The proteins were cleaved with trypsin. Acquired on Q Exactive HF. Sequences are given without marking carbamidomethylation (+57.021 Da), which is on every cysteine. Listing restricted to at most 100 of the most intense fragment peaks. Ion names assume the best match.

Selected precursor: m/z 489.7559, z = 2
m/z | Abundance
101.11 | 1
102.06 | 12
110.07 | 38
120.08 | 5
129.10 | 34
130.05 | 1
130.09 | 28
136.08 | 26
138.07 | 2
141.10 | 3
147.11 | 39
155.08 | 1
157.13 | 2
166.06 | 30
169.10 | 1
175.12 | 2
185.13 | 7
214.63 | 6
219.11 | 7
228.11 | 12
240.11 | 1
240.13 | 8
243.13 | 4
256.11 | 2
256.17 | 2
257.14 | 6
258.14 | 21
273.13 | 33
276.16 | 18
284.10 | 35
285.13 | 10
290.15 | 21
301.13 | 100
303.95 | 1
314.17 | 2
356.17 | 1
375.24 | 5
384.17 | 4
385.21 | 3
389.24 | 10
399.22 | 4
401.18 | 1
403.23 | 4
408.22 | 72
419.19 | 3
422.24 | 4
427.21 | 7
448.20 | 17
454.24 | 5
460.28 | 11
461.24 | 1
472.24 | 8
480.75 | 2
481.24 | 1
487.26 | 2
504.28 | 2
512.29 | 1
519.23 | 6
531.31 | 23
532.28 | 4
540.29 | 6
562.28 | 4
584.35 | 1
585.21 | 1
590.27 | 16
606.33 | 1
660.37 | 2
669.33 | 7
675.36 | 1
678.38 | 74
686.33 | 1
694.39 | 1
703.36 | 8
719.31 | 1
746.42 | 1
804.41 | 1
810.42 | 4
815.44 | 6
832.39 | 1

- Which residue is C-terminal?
  K = lysine.

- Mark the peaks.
  y1+ 147.11
y2+ 276.16
y3+ 389.24
y4+ 460.28
y5+ 531.31
y6+ 678.38
y7+ 815.44
y7++ 408.22
b2+ 301.13
b3+ 448.20
b4+ 519.23
b5+ 590.27
b6+ 703.36
b7+ 832.39
y1-H2O+ 129.10
y1-NH3+ 130.09
y2-H2O+ 258.14
y6-H2O+ 660.37
y7-H2O++ 399.22
a2+ 273.13
a5+ 562.28
a6+ 675.36
a7+ 804.41
precursor-H2O++ 480.75
precursor-NH3++ 481.24
internal AL-CO 157.13
internal AL 185.13
internal FA 219.11
internal LE 243.13
internal AAL 256.17
internal HF-CO 257.14
internal HF 285.13
internal FAA 290.15
internal ALE 314.17
internal HFA 356.17
internal AALE 385.21
internal FAAL 403.23
internal HFAA 427.21
immonium K 101.11
immonium E 102.06
immonium H 110.07
immonium F 120.08
immonium Y 136.08

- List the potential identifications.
  * YHFAALEK - very strong

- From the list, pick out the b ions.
  b2, b3, b4, b5, b6 and b7.

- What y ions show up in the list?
  y1, y2, y3, y4, y5, y6 and y7.

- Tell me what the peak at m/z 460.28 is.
  The annotation at m/z 460.28 is y4+, which stands for the last 4 residues (ALEK), charge 1+.

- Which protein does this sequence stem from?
  CWF19-like protein 1 (Cwf19l1, Q8CI33), residues 192 to 199.